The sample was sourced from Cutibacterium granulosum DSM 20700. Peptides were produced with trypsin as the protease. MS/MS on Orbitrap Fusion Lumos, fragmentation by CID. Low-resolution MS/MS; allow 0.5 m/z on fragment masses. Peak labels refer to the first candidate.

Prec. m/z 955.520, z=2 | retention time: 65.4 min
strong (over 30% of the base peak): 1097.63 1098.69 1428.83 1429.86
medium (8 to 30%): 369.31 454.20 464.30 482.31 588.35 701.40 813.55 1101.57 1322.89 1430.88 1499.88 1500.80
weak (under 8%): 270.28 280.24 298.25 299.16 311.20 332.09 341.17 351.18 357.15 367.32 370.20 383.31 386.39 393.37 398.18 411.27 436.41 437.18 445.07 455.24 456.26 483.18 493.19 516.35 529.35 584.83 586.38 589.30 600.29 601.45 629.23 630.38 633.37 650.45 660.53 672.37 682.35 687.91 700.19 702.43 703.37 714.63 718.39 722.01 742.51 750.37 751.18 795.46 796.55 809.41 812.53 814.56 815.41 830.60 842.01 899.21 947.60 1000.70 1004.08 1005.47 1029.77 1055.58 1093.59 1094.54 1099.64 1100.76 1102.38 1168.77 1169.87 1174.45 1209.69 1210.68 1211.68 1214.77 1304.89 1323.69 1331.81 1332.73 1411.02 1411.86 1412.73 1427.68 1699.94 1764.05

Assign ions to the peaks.
588.35  y5
701.40  y6
830.60  y7
1000.70  y9
1097.63  y10
1168.77  y11
1331.81  y12
1428.83  y13
1499.88  y14
899.21  y17 2+
298.25  b3
411.27  b4
482.31  b5
742.51  b7
813.55  b8
1209.69  b12
1322.89  b13
1764.05  b17
812.53  y7-H2O
1411.86  y13-NH3
280.24  b3-H2O
393.37  b4-H2O
464.30  b5-H2O
795.46  b8-H2O
270.28  a3
383.31  a4
714.63  a7
483.18  b5 isotope
589.30  y5 isotope
814.56  b8 isotope
1098.69  y10 isotope
1169.87  y11 isotope
1332.73  y12 isotope
1412.73  y13-NH3 isotope
1429.86  y13 isotope

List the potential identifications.
LPSLAPYAPGLELPNTEK, 99%

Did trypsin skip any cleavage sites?
No missed cleavages.

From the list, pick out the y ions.
y5, y6, y7, y9, y10, y11, y12, y13, y14 and y17.

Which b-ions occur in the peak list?
b3, b4, b5, b7, b8, b12, b13 and b17.